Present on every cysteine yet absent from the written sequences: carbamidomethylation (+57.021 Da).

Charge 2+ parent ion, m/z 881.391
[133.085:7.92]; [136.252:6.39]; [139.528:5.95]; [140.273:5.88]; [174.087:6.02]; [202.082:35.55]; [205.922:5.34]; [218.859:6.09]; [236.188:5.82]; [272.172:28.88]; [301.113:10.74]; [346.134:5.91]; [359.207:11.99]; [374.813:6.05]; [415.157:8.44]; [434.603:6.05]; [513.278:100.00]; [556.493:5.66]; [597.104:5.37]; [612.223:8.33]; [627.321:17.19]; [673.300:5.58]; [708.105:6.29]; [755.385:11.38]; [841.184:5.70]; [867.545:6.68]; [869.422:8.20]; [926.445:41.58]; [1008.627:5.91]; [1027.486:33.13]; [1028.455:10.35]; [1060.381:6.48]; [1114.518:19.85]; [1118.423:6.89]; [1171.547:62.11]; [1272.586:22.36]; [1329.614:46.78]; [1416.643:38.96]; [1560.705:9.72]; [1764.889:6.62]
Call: NSGSSGTGSTGNQNPGSPR - 0.99
Modifications: none; Chemical formula: C66H108N26O31; Theoretical neutral mass: 1760.7674 Da; Cleavages seen: 14 of 18; Taxon: Homo sapiens; Residues the ladder does not order: N1-S2, G3-S4, P15-G16, P18-R19
Peak assignments: 513.278 (y5); 1171.547 (y12); 1329.614 (y14); 926.445 (y9); 1416.643 (y15); 202.082 (b2); 1027.486 (y10); 272.172 (y2); 1272.586 (y13); 1114.518 (y11); 627.321 (y6); 359.207 (y3); 755.385 (y7); 1560.705 (y17); 415.157 (b5-H2O); 869.422 (y8); 1118.423 (b13-NH3); 174.087 (a2); 346.134 (b4)

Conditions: The sample analysed here came from Homo sapiens. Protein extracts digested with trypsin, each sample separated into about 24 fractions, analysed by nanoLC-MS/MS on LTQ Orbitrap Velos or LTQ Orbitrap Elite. Dissociation method: HCD.